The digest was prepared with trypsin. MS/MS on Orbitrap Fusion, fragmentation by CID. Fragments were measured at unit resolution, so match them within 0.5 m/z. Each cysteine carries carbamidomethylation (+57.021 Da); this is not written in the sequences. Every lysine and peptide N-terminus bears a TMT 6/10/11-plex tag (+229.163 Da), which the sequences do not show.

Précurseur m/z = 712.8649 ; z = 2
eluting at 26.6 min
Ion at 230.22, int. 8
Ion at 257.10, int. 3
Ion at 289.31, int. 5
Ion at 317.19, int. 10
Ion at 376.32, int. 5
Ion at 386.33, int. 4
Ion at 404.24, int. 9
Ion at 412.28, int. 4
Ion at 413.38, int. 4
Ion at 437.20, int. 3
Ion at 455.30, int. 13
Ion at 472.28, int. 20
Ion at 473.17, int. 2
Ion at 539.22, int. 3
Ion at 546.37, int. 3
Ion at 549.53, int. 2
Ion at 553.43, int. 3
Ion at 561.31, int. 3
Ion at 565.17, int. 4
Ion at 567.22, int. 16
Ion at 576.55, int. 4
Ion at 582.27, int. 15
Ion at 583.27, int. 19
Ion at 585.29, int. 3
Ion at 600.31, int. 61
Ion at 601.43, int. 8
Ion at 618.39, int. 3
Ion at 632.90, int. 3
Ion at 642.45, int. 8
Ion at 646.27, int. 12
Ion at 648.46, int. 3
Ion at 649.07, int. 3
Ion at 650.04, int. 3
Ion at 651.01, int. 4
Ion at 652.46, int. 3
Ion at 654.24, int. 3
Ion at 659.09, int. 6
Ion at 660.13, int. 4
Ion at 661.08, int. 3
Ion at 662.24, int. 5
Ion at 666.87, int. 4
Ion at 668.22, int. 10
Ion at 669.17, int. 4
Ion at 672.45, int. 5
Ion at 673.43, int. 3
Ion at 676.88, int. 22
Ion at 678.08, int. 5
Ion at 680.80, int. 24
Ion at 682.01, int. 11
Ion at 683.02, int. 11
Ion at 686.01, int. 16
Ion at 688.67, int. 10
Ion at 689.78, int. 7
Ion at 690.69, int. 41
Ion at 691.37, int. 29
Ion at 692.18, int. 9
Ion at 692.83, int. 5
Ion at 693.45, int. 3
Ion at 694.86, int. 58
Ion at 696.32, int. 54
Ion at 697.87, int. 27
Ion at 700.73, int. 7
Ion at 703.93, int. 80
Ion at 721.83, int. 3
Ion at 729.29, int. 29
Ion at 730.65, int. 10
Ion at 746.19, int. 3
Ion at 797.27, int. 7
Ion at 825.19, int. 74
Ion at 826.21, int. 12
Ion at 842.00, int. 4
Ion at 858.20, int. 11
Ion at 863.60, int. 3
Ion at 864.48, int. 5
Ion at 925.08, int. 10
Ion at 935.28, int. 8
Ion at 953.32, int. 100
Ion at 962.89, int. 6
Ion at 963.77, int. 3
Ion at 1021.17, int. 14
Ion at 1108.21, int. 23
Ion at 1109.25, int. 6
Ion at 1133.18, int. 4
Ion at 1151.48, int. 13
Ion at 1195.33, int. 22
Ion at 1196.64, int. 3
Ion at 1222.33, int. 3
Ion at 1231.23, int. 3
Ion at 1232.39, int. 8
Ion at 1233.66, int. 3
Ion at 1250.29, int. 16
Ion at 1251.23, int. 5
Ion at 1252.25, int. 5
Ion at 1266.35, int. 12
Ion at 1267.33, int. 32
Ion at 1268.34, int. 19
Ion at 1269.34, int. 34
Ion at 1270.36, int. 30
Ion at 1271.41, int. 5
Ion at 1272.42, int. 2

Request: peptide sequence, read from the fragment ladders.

The 2+ precursor ion, m/z 712.8649, has neutral mass 1423.715 Da.

The y-ion series, read from the C-terminus, with a start of 19.018 (water plus a proton):
y 472.28: +453.26 = a gap of unknown composition
y 600.31: +128.03 = Q
y 729.29: +128.98 = E
y 858.20: +128.91 = E
y 1021.17: +162.97 = Y
y 1108.21: +87.04 = S
Last y ion to whole peptide (MH+): 316.51 = S with the terminal +229.16

From a start of one proton (1.007), the b ions read from the N-terminal end:
b1 317.19: +316.18 = S with the terminal +229.16
b2 404.24: +87.05 = S
b3 567.22: +162.98 = Y
b4 696.32: +129.10 = E
b5 825.19: +128.87 = E
b6 953.32: +128.13 = Q
b8 1151.48: +198.16 = maybe P + T, or V + V; order not shown
How far from the last b ion to MH+ minus water? 255.23 = maybe R + V; order not shown

That gives SSYEEQ(198.16 Da)(255.23 Da); these steps do not settle the rest.

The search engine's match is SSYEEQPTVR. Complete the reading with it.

198.16 Da is PT, whose residues add up to 198.100.
255.23 Da is VR, whose residues add up to 255.170.
The whole peptide comes to 1423.715 Da, against 1423.715 measured.

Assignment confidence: 0.99
Peak labels:
257.10  y_2-NH3
317.19  b_1
404.24  b_2
472.28  y_4
473.17  y_4 M+1
539.22  a_3
567.22  b_3
582.27  y_5-H2O
583.27  y_5-NH3
600.31  y_5
601.43  y_5 M+1
668.22  a_4
696.32  b_4
703.93  precursor-H2O++
729.29  y_6
825.19  b_5
826.21  b_5 M+1
858.20  y_7
935.28  b_6-H2O
953.32  b_6
1021.17  y_8
1108.21  y_9
1109.25  y_9 M+1
1151.48  b_8
1232.39  b_9-H2O